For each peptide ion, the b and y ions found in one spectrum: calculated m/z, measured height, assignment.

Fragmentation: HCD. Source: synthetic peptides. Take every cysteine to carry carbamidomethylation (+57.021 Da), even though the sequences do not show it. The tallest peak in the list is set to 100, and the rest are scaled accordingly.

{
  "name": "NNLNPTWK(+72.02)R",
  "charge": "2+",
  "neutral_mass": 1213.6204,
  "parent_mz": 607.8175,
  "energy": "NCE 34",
  "data": [[175.119,19.1,"y1"],[229.093,51.6,"b2"],[342.177,18.0,"b3"],[375.235,5.9,"y2"],[380.211,5.8,"y5^2"],[456.220,2.3,"b4"],[561.314,7.3,"y3"],[662.362,5.8,"y4"],[759.415,100.0,"y5"],[873.458,50.5,"y6"],[986.542,19.0,"y7"]]
}

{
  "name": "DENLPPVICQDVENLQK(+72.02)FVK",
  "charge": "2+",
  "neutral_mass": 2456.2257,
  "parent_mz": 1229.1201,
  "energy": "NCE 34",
  "data": [[147.113,26.3,"y1"],[245.077,89.2,"b2"],[246.181,19.6,"y2"],[359.120,100.0,"b3"],[393.250,28.3,"y3"],[472.204,11.4,"b4"],[593.366,53.5,"y4"],[721.424,22.4,"y5"],[765.378,14.8,"b7"],[834.508,11.3,"y6"],[948.551,21.8,"y7"],[1077.594,18.4,"y8"],[1107.085,12.2,"y18^2"],[1176.662,25.6,"y9"],[1291.689,16.4,"y10"],[1419.748,9.0,"y11"]]
}

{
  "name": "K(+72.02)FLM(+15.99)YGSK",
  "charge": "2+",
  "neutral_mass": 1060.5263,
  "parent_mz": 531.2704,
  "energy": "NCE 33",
  "data": [[147.113,49.7,"y1"],[234.145,40.4,"y2"],[291.166,6.9,"y3"],[348.192,35.5,"b2"],[461.276,47.0,"b3"],[608.311,100.0,"b4"],[714.349,12.5,"y6"],[861.417,3.6,"y7"]]
}

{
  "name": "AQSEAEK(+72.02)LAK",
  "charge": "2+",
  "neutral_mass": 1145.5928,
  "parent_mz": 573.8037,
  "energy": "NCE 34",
  "data": [[147.113,7.7,"y1"],[200.103,40.1,"b2"],[218.150,10.8,"y2"],[287.135,6.5,"b3"],[331.234,11.0,"y3"],[366.219,0.6,"y6^2"],[416.178,1.3,"b4"],[474.256,0.2,"y8^2"],[487.215,0.2,"b5"],[531.350,14.3,"y4"],[538.285,0.3,"y9^2"],[616.257,0.3,"b6"],[660.393,11.8,"y5"],[731.430,26.4,"y6"],[816.373,0.5,"b7"],[860.472,16.9,"y7"],[947.504,100.0,"y8"],[1075.563,0.5,"y9"]]
}

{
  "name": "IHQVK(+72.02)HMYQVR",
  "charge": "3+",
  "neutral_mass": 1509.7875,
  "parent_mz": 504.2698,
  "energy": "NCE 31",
  "data": [[175.119,54.4,"y1"],[251.150,100.0,"b2"],[274.187,8.5,"y2"],[283.158,4.7,"y4^2"],[348.679,2.2,"y5^2"],[379.209,18.0,"b3"],[402.246,20.3,"y3"],[408.230,24.8,"b6^2"],[417.208,36.2,"y6^2"],[473.750,6.3,"b7^2"],[517.266,13.2,"y7^2"],[565.309,98.4,"y4"],[566.800,12.8,"y8^2"],[630.830,38.1,"y9^2"],[678.393,15.5,"b5"],[696.350,95.4,"y5"],[699.359,44.1,"y10^2"],[815.452,2.8,"b6"],[833.409,39.3,"y6"],[946.493,1.6,"b7"],[1033.525,22.6,"y7"],[1109.556,1.1,"b8"],[1132.593,4.1,"y8"],[1260.652,1.0,"y9"]]
}

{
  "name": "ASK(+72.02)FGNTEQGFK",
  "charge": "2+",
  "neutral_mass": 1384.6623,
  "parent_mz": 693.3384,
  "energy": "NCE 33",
  "data": [[147.113,12.8,"y1"],[159.076,4.2,"b2"],[294.181,4.6,"y2"],[351.203,19.8,"y3"],[359.193,22.5,"b3"],[479.261,20.9,"y4"],[506.261,2.0,"b4"],[563.282,3.5,"b5"],[608.304,9.6,"y5"],[614.304,3.9,"y10^2"],[709.352,15.3,"y6"],[823.394,12.0,"y7"],[880.416,97.4,"y8"],[1027.484,100.0,"y9"],[1227.600,7.2,"y10"],[1314.632,1.1,"y11"]]
}

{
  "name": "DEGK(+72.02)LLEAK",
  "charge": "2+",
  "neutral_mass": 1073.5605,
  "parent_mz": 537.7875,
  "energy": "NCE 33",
  "data": [[147.113,20.5,"y1"],[218.150,47.2,"y2"],[245.077,40.9,"b2"],[302.098,6.1,"b3"],[347.193,28.9,"y3"],[387.242,2.7,"y6^2"],[415.753,1.8,"y7^2"],[460.277,43.9,"y4"],[502.214,9.4,"b4"],[573.361,70.0,"y5"],[615.298,3.0,"b5"],[728.383,0.9,"b6"],[773.477,12.7,"y6"],[830.498,100.0,"y7"]]
}

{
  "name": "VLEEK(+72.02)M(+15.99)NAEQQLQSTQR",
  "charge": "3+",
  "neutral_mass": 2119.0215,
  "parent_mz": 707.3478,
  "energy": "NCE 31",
  "data": [[175.119,46.0,"y1"],[213.160,48.6,"b2"],[303.178,8.4,"y2"],[342.202,22.6,"b3"],[366.704,2.1,"y6^2"],[404.225,14.0,"y3"],[409.702,0.4,"b6^2"],[466.723,3.3,"b7^2"],[471.245,11.0,"b4"],[491.257,75.4,"y4"],[494.762,7.1,"y8^2"],[502.242,23.5,"b8^2"],[566.763,0.8,"b9^2"],[594.802,6.4,"y10^2"],[619.316,100.0,"y5"],[630.792,0.8,"b10^2"],[671.361,7.7,"b5"],[694.822,3.8,"b11^2"],[725.341,1.3,"y12^2"],[732.400,64.1,"y6"],[818.396,14.4,"b6"],[860.458,56.3,"y7"],[932.439,11.2,"b7"],[988.517,20.2,"y8"],[1003.477,15.7,"b8"],[1117.560,16.8,"y9"],[1132.519,7.6,"b9"],[1260.578,4.6,"b10"],[1388.636,2.4,"b11"]]
}

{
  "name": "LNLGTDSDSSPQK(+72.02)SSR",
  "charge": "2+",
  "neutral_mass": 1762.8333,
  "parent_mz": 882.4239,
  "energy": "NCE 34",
  "data": [[175.119,17.5,"y1"],[228.134,100.0,"b2"],[262.151,10.7,"y2"],[341.218,6.9,"b3"],[349.183,29.3,"y3"],[398.240,4.5,"b4"],[499.287,1.4,"b5"],[549.299,15.4,"y4"],[614.314,1.7,"b6"],[677.358,4.6,"y5"],[768.860,3.1,"y14^2"],[774.410,89.3,"y6"],[861.442,38.8,"y7"],[948.474,66.9,"y8"],[1063.501,33.8,"y9"],[1150.533,60.5,"y10"],[1265.560,52.3,"y11"],[1366.608,30.2,"y12"],[1423.630,75.9,"y13"],[1536.714,16.8,"y14"],[1650.757,2.0,"y15"]]
}